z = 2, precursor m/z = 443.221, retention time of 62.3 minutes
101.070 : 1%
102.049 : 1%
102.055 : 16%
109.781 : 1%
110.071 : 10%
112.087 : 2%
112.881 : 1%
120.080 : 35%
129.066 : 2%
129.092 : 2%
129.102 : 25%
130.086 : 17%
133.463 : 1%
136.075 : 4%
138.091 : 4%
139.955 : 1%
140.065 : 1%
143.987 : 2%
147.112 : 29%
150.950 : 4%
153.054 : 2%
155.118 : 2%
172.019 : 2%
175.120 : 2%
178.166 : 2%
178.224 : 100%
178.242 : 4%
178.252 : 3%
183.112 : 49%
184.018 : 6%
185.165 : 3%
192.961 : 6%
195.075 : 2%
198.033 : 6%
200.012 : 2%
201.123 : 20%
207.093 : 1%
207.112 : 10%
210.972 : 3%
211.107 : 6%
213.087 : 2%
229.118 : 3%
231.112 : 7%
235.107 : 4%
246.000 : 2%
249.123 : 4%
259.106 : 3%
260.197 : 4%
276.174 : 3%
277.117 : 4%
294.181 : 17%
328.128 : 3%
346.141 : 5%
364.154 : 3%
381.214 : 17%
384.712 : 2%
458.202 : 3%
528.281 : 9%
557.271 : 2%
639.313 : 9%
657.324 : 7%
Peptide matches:
1. EVEFSFK | very strong
Modifications: none; Calculated monoisotopic mass: 884.4280 Da; Explained intensity: 41%; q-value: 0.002; Order not fixed by the main ion series: E1-V2
Fragment matches: a1 (102.055), imm(F) (120.080), y1-H2O (129.102), y1-NH3 (130.086), y1 (147.112), a2 (201.123), b2-H2O (211.107), b2 (229.118), y2 (294.181), y3 (381.214), y4 (528.281), y5-H2O (639.313), y5 (657.324)

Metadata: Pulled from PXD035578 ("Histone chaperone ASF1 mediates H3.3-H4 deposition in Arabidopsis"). Sample from Arabidopsis thaliana. Experimental condition: strain: Col-0; method: IP-MS, 140 min gradient, Orbitrap. Proteins were digested with trypsin. MS/MS fragmentation: HCD.